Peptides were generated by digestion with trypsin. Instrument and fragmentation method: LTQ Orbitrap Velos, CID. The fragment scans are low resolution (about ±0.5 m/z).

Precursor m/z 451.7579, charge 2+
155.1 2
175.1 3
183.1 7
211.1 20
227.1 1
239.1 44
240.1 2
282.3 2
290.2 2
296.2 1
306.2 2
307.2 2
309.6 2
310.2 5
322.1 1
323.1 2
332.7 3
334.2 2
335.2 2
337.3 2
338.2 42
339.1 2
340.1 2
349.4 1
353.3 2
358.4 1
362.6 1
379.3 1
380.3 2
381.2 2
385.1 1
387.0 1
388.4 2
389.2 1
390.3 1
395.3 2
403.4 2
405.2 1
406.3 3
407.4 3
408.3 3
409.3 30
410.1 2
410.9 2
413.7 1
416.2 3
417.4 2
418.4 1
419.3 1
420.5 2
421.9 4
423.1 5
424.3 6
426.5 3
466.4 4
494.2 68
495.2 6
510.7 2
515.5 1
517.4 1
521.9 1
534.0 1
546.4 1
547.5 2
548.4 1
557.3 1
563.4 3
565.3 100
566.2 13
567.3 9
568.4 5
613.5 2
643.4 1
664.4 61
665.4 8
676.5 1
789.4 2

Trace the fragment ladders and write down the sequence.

Neutral precursor mass: 901.501 Da, from m/z 451.7579 at charge 2+.

y series, read from the C-terminus, starting from water plus a proton (19.018):
y1 175.1: +156.1 = R
y2 338.2: +163.1 = Y
y3 409.3: +71.1 = A
y? 789.4: +380.1 = a stretch of undetermined residues
The last y ion falls 113.1 short of MH+, which corresponds to a mass that would fit L/I

b series from the N-terminal end, starting value H+ (1.007):
b2 211.1: +210.1 = tentatively L/I + P, order unknown
b3 310.2: +99.1 = V
b5 494.2: +184.0 = tentatively A + L/I, or P + S, order unknown
b6 565.3: +71.1 = A
Gap between the last b ion and the whole peptide (MH+, less water): 319.2 = tentatively R + Y, order unknown

Given the precursor mass, the b ion at 211.1 and the y ion at 789.4 break bonds that are 97.0 apart: P

Combined: {113.1}PV{184.0}AYR. These steps give only the mass of each gap.

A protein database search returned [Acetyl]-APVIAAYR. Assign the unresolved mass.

- [Acetyl]-A: calculated 113.048, observed 113.1
- IA: calculated 184.121, observed 184.0
Whole peptide: calculated 901.502 Da, measured 901.501.

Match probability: 0.99
Peak annotations: {"565.3": "b_6", "494.2": "b_5", "338.2": "y_2", "409.3": "y_3", "211.1": "b_2", "566.2": "b_6 13C", "183.1": "a_2", "495.2": "b_5 13C", "310.2": "b_3", "175.1": "y_1", "410.1": "y_3 13C", "789.4": "y_7"}